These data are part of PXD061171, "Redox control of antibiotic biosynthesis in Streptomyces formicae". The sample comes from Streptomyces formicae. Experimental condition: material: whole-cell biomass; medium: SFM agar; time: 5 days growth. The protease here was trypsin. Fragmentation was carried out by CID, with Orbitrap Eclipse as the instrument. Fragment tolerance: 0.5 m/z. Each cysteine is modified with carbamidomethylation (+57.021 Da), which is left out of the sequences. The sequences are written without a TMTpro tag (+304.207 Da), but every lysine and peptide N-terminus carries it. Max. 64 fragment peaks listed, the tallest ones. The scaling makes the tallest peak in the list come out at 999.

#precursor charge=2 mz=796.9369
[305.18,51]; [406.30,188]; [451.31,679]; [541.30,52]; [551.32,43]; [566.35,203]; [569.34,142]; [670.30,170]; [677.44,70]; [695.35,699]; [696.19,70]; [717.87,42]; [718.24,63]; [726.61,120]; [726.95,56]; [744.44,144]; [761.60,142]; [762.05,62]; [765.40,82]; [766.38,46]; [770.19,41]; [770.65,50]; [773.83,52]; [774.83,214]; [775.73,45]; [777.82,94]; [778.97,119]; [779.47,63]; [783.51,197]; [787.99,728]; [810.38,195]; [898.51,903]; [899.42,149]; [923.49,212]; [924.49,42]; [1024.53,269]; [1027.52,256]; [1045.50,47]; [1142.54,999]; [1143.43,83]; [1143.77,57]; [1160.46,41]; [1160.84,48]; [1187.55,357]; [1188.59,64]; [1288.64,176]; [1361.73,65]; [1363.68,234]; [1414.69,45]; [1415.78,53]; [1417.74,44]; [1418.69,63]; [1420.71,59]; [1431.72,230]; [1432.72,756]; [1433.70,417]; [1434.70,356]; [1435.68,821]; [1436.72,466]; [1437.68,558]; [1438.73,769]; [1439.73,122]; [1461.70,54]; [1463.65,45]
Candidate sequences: {"TYTLDEDK": "99%"}
Formula: C58[13C]14H115N11[15N]4O24
Calculated monoisotopic mass: 1591.8590 Da
Cleavages seen: 7 of 7
Taxon: Streptomyces formicae
Precursor neutral mass: 1591.859 Da
Peak annotations: b7+ 1142.54; b5+ 898.51; parent-H2O++ 787.99; y3+ 695.35; y1+ 451.31; y7+ 1187.55; y6+ 1024.53; b6+ 1027.52; y5+ 923.49; y2+ 566.35; b4+ 783.51; y4+ 810.38; b1+ 406.30; b3+ 670.30; b5+ isotope 899.42; b2+ 569.34; b7+ isotope 1143.43; b4-H2O+ 765.40; y3+ isotope 696.19; y3-H2O+ 677.44; y7+ isotope 1188.59; a2+ 541.30; b4-H2O+ isotope 766.38; b2-H2O+ 551.32; y5+ isotope 924.49